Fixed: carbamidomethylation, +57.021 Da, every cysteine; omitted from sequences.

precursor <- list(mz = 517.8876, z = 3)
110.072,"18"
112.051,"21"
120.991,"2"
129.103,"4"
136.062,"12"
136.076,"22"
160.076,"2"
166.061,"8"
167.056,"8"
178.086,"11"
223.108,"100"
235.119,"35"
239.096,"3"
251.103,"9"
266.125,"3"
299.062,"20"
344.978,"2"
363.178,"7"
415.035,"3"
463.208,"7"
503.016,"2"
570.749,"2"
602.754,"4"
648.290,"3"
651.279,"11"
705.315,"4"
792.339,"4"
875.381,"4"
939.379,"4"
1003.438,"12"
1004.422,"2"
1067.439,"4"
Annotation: 110.072 -> imm H, 136.076 -> imm Y, 223.108 -> a2, 235.119 -> int(PH), 251.103 -> b2, 266.125 -> int(HQ), 363.178 -> int(PHQ), 463.208 -> y3, 570.749 -> y10-CH4SO^2+, 602.754 -> y10^2+, 648.290 -> y5, 651.279 -> y11^2+, 705.315 -> y6, 792.339 -> y7, 875.381 -> y8-CH4SO, 939.379 -> y8, 1003.438 -> y9-CH4SO, 1067.439 -> y9
Matches:
1. SYPHQM[Oxidation]SGGQCQR | 99%
PTMs: oxidation on M6 | Formula: C61H94N22O22S2 | Cleavages seen: 8 of 12 | Protein: ABC transporter related protein (Pden_1668, A1B2M1) | Position in protein: 149-161 | Neutral mass: 1550.641 Da

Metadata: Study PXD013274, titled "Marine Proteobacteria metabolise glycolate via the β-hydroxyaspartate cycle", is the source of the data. organism=Paracoccus denitrificans PD1222. Experimental condition: strain: PD1222; material: cells; time: mid-exponential phase; extract: SDS lysate, tryptic peptides (SP3). The peptides come from proteins digested with trypsin. The spectra were recorded on Q Exactive.